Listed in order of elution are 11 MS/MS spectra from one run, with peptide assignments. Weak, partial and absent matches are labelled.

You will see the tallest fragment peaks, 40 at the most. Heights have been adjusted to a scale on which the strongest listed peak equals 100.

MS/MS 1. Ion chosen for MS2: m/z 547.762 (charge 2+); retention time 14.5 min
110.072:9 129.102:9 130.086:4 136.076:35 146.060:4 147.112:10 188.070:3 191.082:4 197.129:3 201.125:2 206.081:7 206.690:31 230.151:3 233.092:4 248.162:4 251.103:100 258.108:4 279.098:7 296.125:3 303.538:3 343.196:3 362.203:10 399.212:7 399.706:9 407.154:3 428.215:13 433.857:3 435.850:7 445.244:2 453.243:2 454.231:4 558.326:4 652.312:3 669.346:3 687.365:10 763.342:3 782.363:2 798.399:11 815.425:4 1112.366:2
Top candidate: no peptide assigned

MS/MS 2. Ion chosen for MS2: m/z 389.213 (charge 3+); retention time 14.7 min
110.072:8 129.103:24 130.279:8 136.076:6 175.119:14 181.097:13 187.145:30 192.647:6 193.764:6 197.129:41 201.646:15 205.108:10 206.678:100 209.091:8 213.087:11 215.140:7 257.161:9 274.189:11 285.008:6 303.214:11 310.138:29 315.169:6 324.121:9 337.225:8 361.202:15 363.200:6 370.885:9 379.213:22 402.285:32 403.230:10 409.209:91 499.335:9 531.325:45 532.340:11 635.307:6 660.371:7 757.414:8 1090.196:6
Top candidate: none found

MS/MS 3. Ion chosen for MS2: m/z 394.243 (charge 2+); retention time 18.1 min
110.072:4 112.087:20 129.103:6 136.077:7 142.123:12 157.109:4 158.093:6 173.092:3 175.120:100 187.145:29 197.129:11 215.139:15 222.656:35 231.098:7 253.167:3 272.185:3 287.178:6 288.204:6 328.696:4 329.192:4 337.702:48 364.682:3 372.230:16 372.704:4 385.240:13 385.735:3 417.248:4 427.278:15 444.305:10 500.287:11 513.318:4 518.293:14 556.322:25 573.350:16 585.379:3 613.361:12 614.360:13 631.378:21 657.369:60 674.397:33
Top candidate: no peptide assigned

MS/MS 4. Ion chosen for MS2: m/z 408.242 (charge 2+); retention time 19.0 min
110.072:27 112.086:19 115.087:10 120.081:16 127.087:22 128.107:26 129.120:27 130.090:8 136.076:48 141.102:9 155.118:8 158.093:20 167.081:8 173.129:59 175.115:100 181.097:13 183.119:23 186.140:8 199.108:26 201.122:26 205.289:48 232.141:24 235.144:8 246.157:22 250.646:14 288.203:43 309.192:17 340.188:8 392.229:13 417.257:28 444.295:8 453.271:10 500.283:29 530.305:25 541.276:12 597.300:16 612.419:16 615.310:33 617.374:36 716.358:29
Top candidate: none found

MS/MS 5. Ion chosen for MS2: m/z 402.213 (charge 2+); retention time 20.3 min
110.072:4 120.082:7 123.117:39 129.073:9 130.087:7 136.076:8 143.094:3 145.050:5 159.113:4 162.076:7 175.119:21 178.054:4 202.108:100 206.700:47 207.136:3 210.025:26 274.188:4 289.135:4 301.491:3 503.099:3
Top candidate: no peptide assigned

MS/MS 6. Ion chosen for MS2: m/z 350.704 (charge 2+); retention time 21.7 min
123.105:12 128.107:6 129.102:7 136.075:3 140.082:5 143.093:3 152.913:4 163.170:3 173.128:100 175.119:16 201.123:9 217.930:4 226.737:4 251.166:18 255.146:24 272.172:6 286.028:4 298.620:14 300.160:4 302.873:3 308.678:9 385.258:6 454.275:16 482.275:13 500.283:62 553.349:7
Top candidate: no peptide assigned

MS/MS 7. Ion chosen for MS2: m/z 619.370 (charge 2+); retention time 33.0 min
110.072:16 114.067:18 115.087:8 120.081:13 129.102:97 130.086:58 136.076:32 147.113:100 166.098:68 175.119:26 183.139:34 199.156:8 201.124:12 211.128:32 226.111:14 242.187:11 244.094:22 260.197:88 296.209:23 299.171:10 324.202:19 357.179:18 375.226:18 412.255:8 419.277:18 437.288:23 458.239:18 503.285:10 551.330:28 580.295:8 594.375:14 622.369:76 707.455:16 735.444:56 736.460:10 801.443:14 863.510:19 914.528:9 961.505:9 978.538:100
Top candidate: SVKGVVGVHDLK
Estimated confidence: 40%
Ion assignments:
110.072 → imm(H)
129.102 → y1-H2O+
130.086 → y1-NH3+
147.113 → y1+
242.187 → y2-H2O+
260.197 → y2+
375.226 → y3+
863.510 → b9+
961.505 → b10-NH3+
978.538 → b10+

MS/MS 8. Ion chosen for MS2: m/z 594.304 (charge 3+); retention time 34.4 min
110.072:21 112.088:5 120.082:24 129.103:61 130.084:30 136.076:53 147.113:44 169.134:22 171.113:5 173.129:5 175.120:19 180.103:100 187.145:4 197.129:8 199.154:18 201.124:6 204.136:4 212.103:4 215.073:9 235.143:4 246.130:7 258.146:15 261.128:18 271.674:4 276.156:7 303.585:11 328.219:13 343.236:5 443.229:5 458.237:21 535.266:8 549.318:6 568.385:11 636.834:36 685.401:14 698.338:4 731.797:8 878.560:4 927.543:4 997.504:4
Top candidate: no reliable match

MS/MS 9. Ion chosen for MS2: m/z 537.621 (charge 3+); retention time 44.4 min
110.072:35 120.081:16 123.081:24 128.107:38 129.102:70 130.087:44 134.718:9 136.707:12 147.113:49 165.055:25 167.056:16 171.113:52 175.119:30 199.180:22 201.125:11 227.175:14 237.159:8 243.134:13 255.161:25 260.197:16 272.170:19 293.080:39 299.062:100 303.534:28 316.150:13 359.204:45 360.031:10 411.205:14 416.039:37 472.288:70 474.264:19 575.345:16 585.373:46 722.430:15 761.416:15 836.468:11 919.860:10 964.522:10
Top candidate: no reliable match

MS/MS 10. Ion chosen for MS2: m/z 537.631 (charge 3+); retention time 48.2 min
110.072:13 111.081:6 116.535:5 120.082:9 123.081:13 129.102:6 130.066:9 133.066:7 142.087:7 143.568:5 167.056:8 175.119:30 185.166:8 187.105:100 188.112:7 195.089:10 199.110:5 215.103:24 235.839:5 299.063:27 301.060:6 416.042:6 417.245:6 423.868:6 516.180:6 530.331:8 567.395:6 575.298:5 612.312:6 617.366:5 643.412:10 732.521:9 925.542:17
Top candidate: no confident match

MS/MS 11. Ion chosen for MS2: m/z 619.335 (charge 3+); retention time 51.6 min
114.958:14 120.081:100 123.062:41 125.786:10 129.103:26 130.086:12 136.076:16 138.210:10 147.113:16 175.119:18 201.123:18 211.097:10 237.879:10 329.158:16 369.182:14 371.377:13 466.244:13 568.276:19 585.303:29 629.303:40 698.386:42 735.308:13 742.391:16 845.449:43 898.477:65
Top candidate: no peptide assigned

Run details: Sample: Pyrococcus furiosus. Experimental condition: material: His-tag affinity eluate from cell lysate; genotype: His-tagged rpoD (RNA polymerase subunit D); treatment: pulldown bait: His-tagged RNA polymerase; time: 12 hours growth; medium: half-strength SME with yeast extract, peptone, pyruvate; setting: 95 °C, anaerobic. The digesting enzyme was trypsin. Spectra were acquired on Q Exactive HF.